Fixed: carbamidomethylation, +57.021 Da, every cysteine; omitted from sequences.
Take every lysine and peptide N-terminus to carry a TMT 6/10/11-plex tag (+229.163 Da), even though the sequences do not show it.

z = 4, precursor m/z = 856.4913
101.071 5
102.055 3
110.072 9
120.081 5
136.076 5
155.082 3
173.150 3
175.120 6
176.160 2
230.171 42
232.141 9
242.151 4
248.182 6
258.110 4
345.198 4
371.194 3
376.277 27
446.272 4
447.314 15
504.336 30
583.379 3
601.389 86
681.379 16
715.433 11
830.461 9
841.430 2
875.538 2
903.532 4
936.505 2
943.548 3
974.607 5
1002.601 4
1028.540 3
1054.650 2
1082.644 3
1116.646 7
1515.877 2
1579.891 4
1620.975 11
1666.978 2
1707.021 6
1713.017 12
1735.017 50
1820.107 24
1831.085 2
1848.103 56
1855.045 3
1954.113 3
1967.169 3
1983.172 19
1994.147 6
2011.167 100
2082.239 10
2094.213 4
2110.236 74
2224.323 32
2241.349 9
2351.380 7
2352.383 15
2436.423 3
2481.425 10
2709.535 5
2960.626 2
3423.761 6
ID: DKNSVNFKNIYVLQELDNPGAK
Probability correct: 99%
Competing matches: none
Elemental formula: C143[13C]16H256N34[15N]4O44
Calculated mass: 3421.9381 Da
Precursor mass error: -0.6 ppm
Protein's organism: Homo sapiens
Assignments:
- b11, 2011.167
- y4, 601.389
- b12, 2110.236
- b10, 1848.103
- b9, 1735.017
- whole tag, 230.171
- y3, 504.336
- y1, 376.277
- a10, 1820.107
- a11, 1983.172
- b14 13C, 2352.383
- y2, 447.314
- y5, 715.433
- b8, 1620.975
- a12, 2082.239
- y6, 830.461
- b6, 1116.646
- b14, 2351.380
- b11-NH3, 1994.147
- a9, 1707.021
- imm Y, 136.076
- imm Q, 101.071
- a5, 974.607
- imm F, 120.081
- b5, 1002.601
- internal-QE, 258.110
- internal-LQ, 242.151
- b4, 903.532
- b1, 345.198
- internal-PG, 155.082
- internal-LQE, 371.194
- y4-H2O, 583.379
- y7, 943.548
- imm E, 102.055
- b10-NH3, 1831.085
- a4, 875.538

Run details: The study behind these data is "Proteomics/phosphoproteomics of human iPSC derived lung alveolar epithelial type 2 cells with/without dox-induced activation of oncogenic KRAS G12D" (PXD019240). Species: Homo sapiens. Enzymatic digestion was performed using trypsin. Run on Q Exactive HF-X. Peaks come from MaxQuant's processed lists, in which most multiply charged fragments are given as 1+.